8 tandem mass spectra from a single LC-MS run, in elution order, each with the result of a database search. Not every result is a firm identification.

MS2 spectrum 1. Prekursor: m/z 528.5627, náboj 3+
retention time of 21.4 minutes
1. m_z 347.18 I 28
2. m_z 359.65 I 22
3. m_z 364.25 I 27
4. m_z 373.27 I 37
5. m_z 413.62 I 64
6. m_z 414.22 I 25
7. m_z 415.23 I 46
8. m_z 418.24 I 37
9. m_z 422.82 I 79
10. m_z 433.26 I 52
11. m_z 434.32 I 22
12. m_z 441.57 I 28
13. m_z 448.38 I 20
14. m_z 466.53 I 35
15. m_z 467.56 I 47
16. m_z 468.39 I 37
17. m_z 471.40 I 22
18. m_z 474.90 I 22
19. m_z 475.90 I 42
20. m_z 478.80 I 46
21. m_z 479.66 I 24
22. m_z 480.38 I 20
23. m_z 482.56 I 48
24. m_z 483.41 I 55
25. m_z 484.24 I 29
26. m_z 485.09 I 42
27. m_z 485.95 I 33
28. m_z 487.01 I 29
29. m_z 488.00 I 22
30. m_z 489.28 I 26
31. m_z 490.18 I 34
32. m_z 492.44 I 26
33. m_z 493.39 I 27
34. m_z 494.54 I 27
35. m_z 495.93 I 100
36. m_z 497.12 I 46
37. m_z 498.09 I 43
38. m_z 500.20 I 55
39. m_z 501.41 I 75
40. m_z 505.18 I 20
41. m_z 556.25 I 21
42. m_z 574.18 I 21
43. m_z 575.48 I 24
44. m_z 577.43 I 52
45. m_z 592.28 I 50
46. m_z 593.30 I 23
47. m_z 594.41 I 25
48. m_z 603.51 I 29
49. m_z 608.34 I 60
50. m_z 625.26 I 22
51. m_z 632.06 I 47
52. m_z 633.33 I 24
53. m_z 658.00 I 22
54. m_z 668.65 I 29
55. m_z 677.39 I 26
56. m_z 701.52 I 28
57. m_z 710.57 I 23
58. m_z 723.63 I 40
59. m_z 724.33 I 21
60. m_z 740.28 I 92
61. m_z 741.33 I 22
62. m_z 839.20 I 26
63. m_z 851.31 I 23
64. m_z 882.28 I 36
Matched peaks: 608.34: y5, 373.27: y6(2+), 422.82: y7(2+), 625.26: b5, 740.28: b6, 839.20: b7, 603.51: b10(2+), 741.33: b6 iso1
Best match: HNEEDDVHTQMTK
Probability correct: 70%

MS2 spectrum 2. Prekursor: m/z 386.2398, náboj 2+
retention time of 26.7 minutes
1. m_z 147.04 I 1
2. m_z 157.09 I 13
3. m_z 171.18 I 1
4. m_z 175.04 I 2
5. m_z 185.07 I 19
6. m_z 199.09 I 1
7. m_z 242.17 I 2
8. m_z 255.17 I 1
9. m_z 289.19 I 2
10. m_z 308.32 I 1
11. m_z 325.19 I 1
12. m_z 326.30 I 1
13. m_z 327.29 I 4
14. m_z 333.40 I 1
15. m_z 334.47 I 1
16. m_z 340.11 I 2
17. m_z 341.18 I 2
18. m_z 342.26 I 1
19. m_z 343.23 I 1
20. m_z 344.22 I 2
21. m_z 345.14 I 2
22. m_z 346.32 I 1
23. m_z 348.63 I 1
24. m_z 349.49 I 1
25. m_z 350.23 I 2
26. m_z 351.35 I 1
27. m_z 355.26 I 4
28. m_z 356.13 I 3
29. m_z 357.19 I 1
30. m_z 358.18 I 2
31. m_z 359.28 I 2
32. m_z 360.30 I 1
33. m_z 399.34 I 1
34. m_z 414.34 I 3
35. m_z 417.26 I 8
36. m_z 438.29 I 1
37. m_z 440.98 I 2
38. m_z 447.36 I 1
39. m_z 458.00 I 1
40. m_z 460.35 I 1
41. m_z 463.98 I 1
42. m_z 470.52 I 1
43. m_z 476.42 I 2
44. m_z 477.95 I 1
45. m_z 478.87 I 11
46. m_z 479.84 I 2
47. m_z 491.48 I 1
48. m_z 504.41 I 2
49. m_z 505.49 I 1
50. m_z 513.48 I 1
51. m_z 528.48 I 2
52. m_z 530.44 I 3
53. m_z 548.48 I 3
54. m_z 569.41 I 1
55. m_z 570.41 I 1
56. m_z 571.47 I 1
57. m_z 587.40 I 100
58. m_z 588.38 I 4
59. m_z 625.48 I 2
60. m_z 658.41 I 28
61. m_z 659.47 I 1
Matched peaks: -
Best match: no confident match

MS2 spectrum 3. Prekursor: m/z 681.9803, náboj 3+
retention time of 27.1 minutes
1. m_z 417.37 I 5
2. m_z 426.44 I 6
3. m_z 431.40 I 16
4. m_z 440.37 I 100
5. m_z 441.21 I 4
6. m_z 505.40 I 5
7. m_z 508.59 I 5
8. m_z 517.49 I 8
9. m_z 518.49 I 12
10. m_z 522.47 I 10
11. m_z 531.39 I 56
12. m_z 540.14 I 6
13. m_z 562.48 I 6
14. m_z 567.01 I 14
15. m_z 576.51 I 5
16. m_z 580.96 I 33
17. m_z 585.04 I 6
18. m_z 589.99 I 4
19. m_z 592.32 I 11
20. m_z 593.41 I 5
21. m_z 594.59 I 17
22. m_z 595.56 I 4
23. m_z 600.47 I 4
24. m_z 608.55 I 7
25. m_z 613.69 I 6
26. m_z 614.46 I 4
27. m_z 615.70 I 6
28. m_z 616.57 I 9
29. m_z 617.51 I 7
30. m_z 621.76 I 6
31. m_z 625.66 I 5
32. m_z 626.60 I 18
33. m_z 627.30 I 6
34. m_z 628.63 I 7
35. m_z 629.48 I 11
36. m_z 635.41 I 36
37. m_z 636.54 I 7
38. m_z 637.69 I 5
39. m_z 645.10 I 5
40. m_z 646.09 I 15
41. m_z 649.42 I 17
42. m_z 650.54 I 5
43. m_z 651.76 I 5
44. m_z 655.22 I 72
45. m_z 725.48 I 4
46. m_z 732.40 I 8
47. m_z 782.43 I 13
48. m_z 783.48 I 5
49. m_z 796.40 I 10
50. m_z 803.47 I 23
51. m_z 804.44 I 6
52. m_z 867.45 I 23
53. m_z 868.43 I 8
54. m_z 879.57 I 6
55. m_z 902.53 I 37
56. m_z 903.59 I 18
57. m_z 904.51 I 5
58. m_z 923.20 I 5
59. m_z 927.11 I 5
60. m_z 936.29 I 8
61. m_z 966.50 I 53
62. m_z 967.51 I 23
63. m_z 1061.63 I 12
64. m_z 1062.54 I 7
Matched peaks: -
Best match: not identified

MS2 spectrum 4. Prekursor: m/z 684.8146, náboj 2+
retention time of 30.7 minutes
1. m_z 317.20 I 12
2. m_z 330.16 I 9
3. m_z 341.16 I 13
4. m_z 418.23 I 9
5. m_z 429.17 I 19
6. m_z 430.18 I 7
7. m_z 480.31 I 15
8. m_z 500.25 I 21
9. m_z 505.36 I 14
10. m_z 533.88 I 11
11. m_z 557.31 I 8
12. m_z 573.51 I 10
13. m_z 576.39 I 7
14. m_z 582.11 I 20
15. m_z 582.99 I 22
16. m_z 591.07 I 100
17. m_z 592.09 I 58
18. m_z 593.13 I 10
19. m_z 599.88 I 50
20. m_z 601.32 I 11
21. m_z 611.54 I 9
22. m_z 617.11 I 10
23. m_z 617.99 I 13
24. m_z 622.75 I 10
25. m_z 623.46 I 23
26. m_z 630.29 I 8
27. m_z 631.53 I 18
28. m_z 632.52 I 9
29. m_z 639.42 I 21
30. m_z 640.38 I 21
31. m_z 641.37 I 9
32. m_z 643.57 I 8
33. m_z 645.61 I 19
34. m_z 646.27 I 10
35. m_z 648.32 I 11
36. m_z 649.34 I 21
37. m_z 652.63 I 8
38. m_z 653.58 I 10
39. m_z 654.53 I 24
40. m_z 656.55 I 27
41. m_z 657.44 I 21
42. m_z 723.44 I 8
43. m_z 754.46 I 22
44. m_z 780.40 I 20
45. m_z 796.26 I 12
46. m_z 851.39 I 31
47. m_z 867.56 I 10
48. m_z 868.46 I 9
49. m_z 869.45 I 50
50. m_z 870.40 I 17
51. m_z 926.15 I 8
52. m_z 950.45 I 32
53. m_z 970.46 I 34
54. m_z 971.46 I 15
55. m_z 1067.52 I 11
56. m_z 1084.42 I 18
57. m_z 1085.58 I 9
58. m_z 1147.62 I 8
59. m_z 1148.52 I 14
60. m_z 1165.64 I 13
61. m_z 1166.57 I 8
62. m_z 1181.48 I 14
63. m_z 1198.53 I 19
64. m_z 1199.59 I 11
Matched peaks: 317.20: y3, 480.31: y4, 640.38: y5, 754.46: y6, 869.45: y7, 970.46: y8, 1084.42: y9, 1198.53: y10, 599.88: y10(2+), 649.34: y11(2+), 500.25: b5, 1165.64: b10, 1067.52: y9-NH3, 1181.48: y10-NH3, 1147.62: b10-H2O, 1148.52: b10-NH3, 641.37: y5 iso1, 870.40: y7 iso1, 971.46: y8 iso1, 1085.58: y9 iso1, 1166.57: b10 iso1, 1199.59: y10 iso1
Best match: AVNNTDNC(cam)YLGK
Probability correct: 99%
Modified residues: carbamidomethylation on C8
Share of listed intensity explained: 37%
Bonds covered: 10 of 11

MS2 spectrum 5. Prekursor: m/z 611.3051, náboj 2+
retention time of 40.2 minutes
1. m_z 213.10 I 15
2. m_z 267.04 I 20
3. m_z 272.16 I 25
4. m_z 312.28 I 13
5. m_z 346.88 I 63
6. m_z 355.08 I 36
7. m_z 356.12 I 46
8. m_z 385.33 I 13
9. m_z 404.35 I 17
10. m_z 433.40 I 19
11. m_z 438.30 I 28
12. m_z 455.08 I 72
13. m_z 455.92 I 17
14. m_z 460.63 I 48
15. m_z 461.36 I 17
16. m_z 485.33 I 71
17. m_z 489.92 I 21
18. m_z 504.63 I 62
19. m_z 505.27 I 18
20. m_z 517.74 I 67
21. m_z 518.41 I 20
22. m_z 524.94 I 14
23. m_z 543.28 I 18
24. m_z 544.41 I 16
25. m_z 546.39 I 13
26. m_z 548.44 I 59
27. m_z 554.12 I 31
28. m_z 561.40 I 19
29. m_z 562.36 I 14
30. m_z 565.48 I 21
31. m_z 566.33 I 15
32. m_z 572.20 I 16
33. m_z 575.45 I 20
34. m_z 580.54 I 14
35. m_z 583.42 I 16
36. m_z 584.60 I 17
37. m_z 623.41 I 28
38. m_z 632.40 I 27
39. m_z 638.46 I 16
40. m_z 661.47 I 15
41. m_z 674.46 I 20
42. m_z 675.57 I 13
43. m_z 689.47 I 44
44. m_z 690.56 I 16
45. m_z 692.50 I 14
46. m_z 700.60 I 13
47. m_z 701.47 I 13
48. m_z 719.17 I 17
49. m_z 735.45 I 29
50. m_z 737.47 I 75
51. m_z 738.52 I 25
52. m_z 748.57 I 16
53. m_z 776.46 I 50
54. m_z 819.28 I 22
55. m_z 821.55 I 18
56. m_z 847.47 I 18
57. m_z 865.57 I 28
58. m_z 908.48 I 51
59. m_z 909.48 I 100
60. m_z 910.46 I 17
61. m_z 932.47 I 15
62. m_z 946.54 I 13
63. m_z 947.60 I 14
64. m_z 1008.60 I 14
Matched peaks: -
Best match: no confident match

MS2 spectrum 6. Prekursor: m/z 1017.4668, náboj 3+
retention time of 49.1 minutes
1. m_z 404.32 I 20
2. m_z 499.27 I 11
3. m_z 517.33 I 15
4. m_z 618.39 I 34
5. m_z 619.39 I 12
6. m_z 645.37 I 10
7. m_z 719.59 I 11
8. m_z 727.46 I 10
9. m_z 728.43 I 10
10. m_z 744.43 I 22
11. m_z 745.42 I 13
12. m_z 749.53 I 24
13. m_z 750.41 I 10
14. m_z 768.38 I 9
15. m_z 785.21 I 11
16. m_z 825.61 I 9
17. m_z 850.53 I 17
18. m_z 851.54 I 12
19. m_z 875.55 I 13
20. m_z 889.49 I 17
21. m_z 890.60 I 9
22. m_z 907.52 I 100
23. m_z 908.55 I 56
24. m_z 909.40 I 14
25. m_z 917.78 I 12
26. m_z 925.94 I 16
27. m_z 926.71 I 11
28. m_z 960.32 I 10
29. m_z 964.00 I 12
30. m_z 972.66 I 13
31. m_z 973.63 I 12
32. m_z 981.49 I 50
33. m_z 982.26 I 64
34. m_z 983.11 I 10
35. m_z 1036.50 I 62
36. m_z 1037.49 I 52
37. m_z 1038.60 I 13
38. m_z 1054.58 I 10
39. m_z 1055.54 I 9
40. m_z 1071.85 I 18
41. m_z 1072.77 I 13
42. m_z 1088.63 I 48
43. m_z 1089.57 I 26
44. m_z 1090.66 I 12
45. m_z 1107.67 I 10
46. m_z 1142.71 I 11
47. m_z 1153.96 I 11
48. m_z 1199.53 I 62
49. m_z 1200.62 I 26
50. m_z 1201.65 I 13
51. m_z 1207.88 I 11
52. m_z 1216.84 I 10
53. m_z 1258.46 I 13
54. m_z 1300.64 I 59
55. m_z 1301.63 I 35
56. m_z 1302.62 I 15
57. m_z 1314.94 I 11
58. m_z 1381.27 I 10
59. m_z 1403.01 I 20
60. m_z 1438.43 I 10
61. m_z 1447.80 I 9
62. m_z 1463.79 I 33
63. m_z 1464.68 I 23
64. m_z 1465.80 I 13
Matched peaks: -
Best match: no confident match

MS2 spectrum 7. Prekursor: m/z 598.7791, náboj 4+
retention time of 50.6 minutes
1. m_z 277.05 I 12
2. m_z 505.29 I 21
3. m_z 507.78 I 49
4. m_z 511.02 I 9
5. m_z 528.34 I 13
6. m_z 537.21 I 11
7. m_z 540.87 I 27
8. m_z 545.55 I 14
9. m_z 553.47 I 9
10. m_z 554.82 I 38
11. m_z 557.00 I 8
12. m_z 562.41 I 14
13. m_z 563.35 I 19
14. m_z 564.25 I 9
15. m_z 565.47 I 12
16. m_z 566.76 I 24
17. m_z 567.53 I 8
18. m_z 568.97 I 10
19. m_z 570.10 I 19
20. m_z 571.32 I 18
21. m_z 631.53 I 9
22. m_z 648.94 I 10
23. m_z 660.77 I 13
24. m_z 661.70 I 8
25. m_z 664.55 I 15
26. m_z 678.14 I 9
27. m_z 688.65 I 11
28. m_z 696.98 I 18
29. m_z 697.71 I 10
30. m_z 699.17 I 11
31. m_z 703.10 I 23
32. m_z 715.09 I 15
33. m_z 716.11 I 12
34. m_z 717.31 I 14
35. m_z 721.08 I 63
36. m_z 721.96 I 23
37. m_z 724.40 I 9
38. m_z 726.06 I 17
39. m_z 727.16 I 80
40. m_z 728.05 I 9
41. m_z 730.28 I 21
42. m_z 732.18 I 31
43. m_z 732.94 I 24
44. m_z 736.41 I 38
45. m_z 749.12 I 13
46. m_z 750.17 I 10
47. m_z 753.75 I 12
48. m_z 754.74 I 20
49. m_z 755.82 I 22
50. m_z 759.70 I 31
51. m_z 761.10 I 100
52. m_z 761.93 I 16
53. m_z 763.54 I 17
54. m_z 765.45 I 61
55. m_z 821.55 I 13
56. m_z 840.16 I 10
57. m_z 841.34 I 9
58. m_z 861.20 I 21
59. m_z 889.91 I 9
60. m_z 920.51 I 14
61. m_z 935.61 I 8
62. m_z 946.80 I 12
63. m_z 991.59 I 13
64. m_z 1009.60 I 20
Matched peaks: -
Best match: no confident match

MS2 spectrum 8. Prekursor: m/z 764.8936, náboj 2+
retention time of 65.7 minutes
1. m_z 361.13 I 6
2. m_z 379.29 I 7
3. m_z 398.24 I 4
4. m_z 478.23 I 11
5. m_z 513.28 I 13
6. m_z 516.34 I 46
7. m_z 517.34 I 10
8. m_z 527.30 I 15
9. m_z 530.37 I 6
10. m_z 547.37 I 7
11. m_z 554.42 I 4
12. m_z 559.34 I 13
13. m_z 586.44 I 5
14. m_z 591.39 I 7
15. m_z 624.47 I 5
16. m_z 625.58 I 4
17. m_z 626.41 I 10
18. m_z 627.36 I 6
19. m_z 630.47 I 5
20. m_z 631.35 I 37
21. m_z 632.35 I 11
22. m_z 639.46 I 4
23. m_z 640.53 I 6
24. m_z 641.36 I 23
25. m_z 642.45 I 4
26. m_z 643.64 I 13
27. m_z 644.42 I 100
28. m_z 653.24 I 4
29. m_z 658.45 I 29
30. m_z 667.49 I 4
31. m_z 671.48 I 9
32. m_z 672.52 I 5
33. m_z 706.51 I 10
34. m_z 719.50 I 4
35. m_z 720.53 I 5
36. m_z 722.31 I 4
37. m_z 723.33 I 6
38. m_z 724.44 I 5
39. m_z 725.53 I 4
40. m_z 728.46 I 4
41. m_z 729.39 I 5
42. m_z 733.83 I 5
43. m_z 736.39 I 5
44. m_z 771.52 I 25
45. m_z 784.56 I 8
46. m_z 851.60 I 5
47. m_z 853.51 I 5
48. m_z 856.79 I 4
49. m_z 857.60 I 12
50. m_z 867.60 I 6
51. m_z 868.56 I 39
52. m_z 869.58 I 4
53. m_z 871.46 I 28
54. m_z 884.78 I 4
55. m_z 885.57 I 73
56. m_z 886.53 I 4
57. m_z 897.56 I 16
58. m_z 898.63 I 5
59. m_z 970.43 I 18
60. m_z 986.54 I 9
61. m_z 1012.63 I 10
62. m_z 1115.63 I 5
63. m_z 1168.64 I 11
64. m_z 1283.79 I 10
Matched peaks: -
Best match: no confident match

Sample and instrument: organism=Saccharomyces cerevisiae. Proteins were subjected to digestion with trypsin. The instrument was LTQ Orbitrap Velos, and the fragmentation method was CID. Fragment masses are of low resolution, good to about 0.5 m/z.